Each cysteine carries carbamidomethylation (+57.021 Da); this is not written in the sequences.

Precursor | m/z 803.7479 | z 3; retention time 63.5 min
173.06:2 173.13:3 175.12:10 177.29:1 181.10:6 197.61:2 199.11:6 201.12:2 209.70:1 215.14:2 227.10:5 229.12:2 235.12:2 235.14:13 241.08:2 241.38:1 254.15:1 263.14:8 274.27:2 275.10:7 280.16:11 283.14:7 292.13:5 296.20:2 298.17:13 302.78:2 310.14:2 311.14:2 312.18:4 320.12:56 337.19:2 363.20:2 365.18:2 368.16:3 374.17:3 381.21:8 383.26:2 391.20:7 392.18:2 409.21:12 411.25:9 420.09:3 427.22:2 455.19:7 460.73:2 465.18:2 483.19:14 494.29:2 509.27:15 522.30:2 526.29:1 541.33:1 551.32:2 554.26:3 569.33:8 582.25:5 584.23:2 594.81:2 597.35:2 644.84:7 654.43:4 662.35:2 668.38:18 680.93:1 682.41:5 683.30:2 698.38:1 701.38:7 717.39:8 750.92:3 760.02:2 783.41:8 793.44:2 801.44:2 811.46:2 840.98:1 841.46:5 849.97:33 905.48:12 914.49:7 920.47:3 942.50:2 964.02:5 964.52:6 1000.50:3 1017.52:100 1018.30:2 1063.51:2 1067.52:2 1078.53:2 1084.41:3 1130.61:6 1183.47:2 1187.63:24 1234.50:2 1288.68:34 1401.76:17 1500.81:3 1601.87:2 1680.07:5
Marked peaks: y1 +R 175.12 | y2 +H 312.18 | y5 +SVV 597.35 | y6 +A 668.38 | y7 +D 783.41 | y8 +H 920.47 | y8²⁺ 460.73 | y9 +P 1017.52 | y9²⁺ 509.27 | y10 +L 1130.61 | y11 +G 1187.63 | y12 +T 1288.68 | y12²⁺ 644.84 | y13 +I 1401.76 | y13²⁺ 701.38 | y14 +V 1500.81 | y14²⁺ 750.92 | y15 +T 1601.87 | y15²⁺ 801.44 | y16²⁺ +P 849.97 | y17²⁺ +E 914.49 | y18²⁺ +V 964.02 | b2 +DG 173.06 | b3 +F 320.12 | b4 +Y 483.19 | b5 +V 582.25 | y3-NH3²⁺ 197.61 | y9-NH3 1000.50 | y16-NH3²⁺ 841.46 | y17-H2O²⁺ 905.48 | b4-H2O 465.18 | a3 292.13 | a4 455.19 | a5 554.26 | internal TV-CO 173.13 | internal PT-H2O 181.10 | internal PT 199.11 | internal TV 201.12 | internal IT 215.14 | internal EP 227.10 | internal VE 229.12 | internal PH 235.12 | internal YV-CO 235.14 | internal YV 263.14 | internal PTV-H2O 280.16 | internal FY-CO 283.14 | internal PTV 298.17 | internal FY 311.14 | internal GFY 368.16 | internal YVE-H2O 374.17 | internal YVE 392.18 | internal VEPT 427.22 | internal PTVITG 569.33 | y18²⁺ iso1 964.52
Interpretation: DGFYVEPTVITGLPHDASVVHR
Conf.: confident
Modifications: none; Theoretical neutral mass: 2408.2125 Da; Error: +3.9 ppm; Intensity explained: 80%; Bonds covered: 18 of 21; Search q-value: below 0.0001; From protein: aldehyde dehydrogenase (NAD(+)) (Aldh7A1, Q8SXQ1); Location: 404-425; Organism: Drosophila melanogaster

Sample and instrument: Organism: Drosophila melanogaster. Conditions of this sample: material: flight muscle. Cleaved with trypsin. Acquisition details: instrument Q Exactive HF, fragmentation HCD.